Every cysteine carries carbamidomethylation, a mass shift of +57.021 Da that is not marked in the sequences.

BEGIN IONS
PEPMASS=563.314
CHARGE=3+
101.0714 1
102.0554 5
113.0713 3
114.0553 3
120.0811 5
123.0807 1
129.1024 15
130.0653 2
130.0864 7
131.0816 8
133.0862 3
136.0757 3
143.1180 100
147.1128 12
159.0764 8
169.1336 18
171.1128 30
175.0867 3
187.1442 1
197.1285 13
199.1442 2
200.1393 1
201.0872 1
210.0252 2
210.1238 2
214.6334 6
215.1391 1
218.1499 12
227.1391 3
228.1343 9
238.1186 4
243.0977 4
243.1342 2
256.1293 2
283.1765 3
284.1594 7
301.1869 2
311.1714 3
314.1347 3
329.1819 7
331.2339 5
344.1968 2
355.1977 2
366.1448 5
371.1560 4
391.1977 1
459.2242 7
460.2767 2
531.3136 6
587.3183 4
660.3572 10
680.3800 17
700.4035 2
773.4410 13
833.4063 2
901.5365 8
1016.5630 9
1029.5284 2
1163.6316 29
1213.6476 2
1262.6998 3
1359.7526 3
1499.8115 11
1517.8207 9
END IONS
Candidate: GLGTPVFDKLEAELAK
How sure: near certain
Other contenders: none
Chemical formula: C77H126N18O24; Bonds covered: 14 of 15
Annotation: {"y1 +K": 147.1128, "y2 +A": 218.1499, "y3 +L": 331.2339, "y4 +E": 460.2767, "y5 +A": 531.3136, "y6 +E": 660.3572, "y7 +L": 773.4410, "y8 +K": 901.5365, "y9 +D": 1016.5630, "y10 +F": 1163.6316, "y11 +V": 1262.6998, "y12 +P": 1359.7526, "y12++": 680.3800, "y14 +GT": 1517.8207, "b2 +GL": 171.1128, "b3 +G": 228.1343, "b4 +T": 329.1819, "y1-H2O": 129.1024, "y1-NH3": 130.0864, "y14-H2O": 1499.8115, "b3-H2O": 210.1238, "b4-H2O": 311.1714, "a2": 143.1180, "a3": 200.1393, "a4": 301.1869, "internal GT-CO": 131.0816, "internal GT": 159.0764, "internal PV-CO": 169.1336, "internal PV": 197.1285, "internal EA": 201.0872, "internal LE-CO": 215.1391, "internal GTP-H2O": 238.1186, "internal LE": 243.1342, "internal GTP": 256.1293, "internal PVF": 344.1968, "internal GTPV": 355.1977, "internal FDK": 391.1977, "internal PVFD": 459.2242, "internal PVFDK": 587.3183, "internal PVFDKL": 700.4035, "Imm-E": 102.0554, "Imm-F": 120.0811}

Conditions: The sample under study is from Nicotiana benthamiana. Sample details: material: leaf; extract: streptavidin-enriched biotinylated proteins; treatment: biotin labelling; method: Q Exactive HF, top7; pooled peak list. The peptides come from proteins digested with trypsin. Peaks come from MaxQuant's processed lists, in which most multiply charged fragments are given as 1+.